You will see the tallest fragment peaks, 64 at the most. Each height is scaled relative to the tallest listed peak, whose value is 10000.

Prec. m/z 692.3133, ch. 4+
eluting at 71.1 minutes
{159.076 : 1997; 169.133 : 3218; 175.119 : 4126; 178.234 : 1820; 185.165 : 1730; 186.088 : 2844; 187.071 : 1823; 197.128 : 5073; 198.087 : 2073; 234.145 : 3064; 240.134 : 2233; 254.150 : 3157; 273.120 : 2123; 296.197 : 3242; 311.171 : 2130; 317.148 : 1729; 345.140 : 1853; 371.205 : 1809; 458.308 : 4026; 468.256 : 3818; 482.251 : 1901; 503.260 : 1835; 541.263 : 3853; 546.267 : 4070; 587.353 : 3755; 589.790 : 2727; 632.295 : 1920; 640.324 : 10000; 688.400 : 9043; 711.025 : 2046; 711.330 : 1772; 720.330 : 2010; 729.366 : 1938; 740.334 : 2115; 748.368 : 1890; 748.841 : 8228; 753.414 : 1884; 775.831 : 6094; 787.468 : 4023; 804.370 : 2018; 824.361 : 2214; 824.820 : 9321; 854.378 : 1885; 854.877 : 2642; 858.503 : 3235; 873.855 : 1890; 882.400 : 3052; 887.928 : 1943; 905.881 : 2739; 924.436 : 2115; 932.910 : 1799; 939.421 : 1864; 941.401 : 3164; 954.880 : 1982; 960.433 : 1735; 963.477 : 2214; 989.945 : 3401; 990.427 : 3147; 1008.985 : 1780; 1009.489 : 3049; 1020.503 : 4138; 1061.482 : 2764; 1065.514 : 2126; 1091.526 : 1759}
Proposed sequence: GYFEDRRPS(+79.97)ANC(+57.02)DPYAVTEAIVR
Certainty: 0.90
Not ruled out: none in contention
Monoisotopic mass: 2765.2269 Da; Precursor mass error: -1.0 ppm; Matched intensity: 29%; Bonds covered: 8 of 22; Measured neutral mass: 2765.224 Da; Order not shown by the fragments: G1-R7, P8-D13, P14-Y15, A20-V22
Annotation: {"175.119": "y1", "458.308": "y4", "587.353": "y5", "688.400": "y6", "775.831": "b13-98(2+)", "787.468": "y7", "824.361": "b14-98(2+)", "824.820": "b13(2+)", "858.503": "y8", "905.881": "b15-98(2+)", "924.436": "b7", "941.401": "b16-98(2+)", "954.880": "b15(2+)"}

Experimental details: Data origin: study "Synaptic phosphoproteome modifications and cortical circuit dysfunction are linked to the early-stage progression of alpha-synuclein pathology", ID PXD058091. The sample is from Mus musculus. Experimental condition: strain: C57; material: sensorimotor cortex homogenate; treatment: monomeric alpha-synuclein (control); time: 3 months post-injection; extract: phosphopeptide enrichment (PolyMAC). Proteins were cut into peptides with trypsin. The mass spectrometer used was Orbitrap Fusion Lumos, with HCD as the fragmentation method.